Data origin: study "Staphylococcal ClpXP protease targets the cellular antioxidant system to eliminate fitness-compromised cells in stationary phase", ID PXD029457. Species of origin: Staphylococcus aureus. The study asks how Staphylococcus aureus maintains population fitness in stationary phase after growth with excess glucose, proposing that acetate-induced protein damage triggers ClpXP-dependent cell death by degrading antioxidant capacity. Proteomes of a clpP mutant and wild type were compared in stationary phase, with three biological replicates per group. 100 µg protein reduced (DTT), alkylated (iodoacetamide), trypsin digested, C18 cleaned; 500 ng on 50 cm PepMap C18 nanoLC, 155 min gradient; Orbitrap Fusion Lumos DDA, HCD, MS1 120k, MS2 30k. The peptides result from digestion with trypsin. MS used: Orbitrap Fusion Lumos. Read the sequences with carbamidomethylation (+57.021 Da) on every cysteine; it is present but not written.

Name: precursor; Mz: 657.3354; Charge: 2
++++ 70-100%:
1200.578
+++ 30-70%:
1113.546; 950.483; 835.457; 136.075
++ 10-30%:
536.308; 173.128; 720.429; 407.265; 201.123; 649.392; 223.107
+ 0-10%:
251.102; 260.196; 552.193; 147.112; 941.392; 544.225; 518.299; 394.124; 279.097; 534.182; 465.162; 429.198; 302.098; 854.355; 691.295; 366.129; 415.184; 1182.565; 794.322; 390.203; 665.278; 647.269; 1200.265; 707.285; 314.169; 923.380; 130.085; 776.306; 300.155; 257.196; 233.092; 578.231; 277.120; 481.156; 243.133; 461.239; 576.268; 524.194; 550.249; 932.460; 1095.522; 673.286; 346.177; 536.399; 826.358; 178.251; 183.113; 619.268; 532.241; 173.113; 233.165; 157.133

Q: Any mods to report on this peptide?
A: Nope.

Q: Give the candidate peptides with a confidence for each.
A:
* ISYDDAIEFLK (99%)

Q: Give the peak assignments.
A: 147.112 -> y1 +K, 260.196 -> y2 +L, 407.265 -> y3 +F, 536.308 -> y4 +E, 649.392 -> y5 +I, 720.429 -> y6 +A, 835.457 -> y7 +D, 950.483 -> y8 +D, 1113.546 -> y9 +Y, 1200.578 -> y10 +S, 201.123 -> b2 +IS, 665.278 -> b6, 130.085 -> y1-NH3, 518.299 -> y4-H2O, 1182.565 -> y10-H2O, 183.113 -> b2-H2O, 346.177 -> b3-H2O, 647.269 -> b6-H2O, 173.128 -> a2, 223.107 -> internal SY-CO, 233.092 -> internal SY-H2O, 243.133 -> internal IE, 251.102 -> internal SY, 277.120 -> internal EF, 279.097 -> internal YD, 300.155 -> internal DAI, 302.098 -> internal DDA, 314.169 -> internal AIE, 366.129 -> internal SYD, 390.203 -> internal IEF, 394.124 -> internal YDD, 415.184 -> internal DDAI, 429.198 -> internal DAIE, 461.239 -> internal AIEF, 465.162 -> internal YDDA, 481.156 -> internal SYDD, 136.075 -> immonium Y

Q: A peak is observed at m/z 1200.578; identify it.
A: m/z 1200.578 is assigned as y10, that is, the last 10 residues (SYDDAIEFLK), charge 1+.

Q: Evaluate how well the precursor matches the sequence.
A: The deviation from the calculated m/z of 657.3348 is +0.9 ppm.

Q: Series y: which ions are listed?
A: y1, y2, y3, y4, y5, y6, y7, y8, y9 and y10.

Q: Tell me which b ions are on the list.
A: b2 and b6.